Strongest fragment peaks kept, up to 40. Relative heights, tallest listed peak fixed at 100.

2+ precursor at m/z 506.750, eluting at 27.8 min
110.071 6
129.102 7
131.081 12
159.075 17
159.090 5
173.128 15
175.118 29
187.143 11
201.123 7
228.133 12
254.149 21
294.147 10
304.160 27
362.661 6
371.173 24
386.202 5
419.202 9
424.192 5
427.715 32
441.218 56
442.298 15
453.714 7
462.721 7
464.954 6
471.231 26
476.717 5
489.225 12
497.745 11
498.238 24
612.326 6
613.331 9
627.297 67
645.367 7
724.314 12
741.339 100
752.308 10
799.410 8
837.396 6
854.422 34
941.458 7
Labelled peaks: 175.12 y_1, 304.16 y_2, 441.22 y_3, 627.30 y_4, 741.34 y_5, 371.17 y_5^2, 854.42 y_6, 427.72 y_6^2, 941.46 y_7, 471.23 y_7^2, 159.08 b_2, 386.20 b_4, 424.19 y_3-NH3, 724.31 y_5-NH3, 362.66 y_5-NH3^2, 837.40 y_6-NH3, 419.20 y_6-NH3^2, 462.72 y_7-NH3^2, 254.15 b_3-H2O, 131.08 a_2, 497.75 p-H2O^2, 498.24 p-NH3^2, 173.13 internal SL-CO, 201.12 internal SL, 228.13 internal LN, 110.07 imm H, 159.09 imm W
Peptide call: ASLNWHQ(deam)R (confidence 0.99)
PTMs: deamidation on Q7
Elemental formula: C44H65N15O13
Species: Homo sapiens
Precursor neutral mass: 1011.485 Da

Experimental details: Sampled organism(s): Homo sapiens. Digested with trypsin. Peptide fragmentation: HCD.